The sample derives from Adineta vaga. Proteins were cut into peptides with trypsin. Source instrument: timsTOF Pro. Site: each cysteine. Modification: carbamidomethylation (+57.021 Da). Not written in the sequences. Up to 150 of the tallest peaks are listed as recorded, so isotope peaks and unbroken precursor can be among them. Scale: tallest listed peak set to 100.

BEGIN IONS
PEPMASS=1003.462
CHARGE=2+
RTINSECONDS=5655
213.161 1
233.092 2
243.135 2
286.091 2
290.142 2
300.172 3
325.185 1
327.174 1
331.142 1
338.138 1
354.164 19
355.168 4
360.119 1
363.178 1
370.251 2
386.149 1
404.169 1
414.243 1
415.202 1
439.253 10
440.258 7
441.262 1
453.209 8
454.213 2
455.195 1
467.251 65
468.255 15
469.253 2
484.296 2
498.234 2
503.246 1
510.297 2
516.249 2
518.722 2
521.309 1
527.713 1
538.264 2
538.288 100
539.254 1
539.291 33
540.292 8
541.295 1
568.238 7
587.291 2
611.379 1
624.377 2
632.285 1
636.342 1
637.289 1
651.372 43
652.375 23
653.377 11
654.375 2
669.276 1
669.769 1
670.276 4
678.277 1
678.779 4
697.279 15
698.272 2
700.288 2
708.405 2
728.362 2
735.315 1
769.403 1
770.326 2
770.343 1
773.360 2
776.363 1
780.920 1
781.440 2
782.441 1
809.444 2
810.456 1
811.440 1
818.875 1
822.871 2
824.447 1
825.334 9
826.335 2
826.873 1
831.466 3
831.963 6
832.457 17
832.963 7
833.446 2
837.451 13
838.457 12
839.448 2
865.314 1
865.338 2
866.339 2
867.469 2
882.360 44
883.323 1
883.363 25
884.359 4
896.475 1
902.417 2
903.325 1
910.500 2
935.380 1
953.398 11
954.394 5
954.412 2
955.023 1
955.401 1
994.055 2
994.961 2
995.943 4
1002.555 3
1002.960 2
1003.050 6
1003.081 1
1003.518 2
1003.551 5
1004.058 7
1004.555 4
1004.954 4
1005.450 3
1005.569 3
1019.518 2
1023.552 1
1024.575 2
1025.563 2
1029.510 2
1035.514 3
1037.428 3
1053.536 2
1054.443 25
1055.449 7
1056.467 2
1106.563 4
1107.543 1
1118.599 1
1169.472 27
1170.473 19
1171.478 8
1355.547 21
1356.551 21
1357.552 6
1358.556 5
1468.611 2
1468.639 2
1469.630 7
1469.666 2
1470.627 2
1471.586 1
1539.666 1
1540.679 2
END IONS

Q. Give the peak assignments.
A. y2 +DR 290.142, y3 +Y 453.209, y4 +D 568.238, y5 +E 697.279, y6 +Q 825.334, y7 +G 882.360, y8 +A 953.398, y9 +T 1054.443, y10 +D 1169.472, y11 +W 1355.547, y11++ 678.277, y12 +L 1468.639, y13 +A 1539.666, y13++ 770.343, y14++ +L 826.873, b3 +[Gln->pyro-Glu]-QIE 354.164, b4 +L 467.251, b5 +A 538.288, b6 +L 651.372, b7 +W 837.451, b9 +DT 1053.536, y7-NH3 865.338, y8-H2O 935.380, y9-NH3 1037.428, y9-H2O++ 518.722, y11-H2O++ 669.276, y11-NH3++ 669.769, b9-H2O 1035.514, b10-H2O 1106.563, b10-NH3 1107.543, a4 439.253, p-NH3++ 994.961, internal IE 243.135, internal LW 300.172, internal LWDT 516.249, b3 13C 355.168, y3 13C 454.213, b4 13C 468.255, b5 13C 539.291, b5 13C2 540.292, b5 13C3 541.295, b6 13C 652.375, b6 13C2 653.377, b6 13C3 654.375, y6 13C 826.335, b7 13C 838.457, y7-NH3 13C 866.339, y7 13C 883.363, y7 13C2 884.359, y8 13C 954.394, y8 13C2 955.401, y9 13C 1055.449, y10 13C 1170.473, y10 13C2 1171.478, y11 13C 1356.551, y11 13C2 1357.552, y11 13C3 1358.556, y13 13C 1540.679

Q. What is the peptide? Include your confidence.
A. [Gln->pyro-Glu]-QIELALWDTAGQEDYDR
Reliability: high, 99%
Other candidates: nothing close

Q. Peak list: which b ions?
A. b3, b4, b5, b6, b7 and b9.

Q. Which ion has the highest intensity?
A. Peak at m/z 538.288, assigned b5: the first 5 residues (QIELA), charge 1+.

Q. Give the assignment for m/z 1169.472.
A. The ion y10 accounts for m/z 1169.472: the last 10 residues (DTAGQEDYDR), charge 1+.